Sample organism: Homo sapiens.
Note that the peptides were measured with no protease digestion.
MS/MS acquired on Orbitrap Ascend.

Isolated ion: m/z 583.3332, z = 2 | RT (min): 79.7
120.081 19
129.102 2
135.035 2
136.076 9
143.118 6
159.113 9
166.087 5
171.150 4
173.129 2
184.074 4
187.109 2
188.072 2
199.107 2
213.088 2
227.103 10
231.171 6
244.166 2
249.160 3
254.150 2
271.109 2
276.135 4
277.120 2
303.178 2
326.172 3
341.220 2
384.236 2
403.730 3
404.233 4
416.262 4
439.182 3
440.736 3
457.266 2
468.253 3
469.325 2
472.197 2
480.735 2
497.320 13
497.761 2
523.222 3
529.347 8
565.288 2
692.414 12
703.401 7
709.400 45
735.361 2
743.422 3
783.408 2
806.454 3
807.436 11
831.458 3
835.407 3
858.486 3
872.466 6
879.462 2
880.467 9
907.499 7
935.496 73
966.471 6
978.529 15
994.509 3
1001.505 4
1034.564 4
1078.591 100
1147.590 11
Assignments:
231.171,y2
326.172,internal LPD
341.220,internal QVL
384.236,b3
403.730,b7++
439.182,internal PDPE
457.266,y4
468.253,b8++
469.325,a4
497.320,b4
709.400,b6
806.454,b7
907.499,a8
935.496,b8
1034.564,b9
Sequence: RQVLPDPEVL (high)
Molecular formula: C52H88N14O16
Precursor mass error: +1.3 ppm
Cleavages seen: 6 of 9
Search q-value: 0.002
Observed mass: 1164.652 Da
Order not shown by the fragments: R1-V3, P5-D6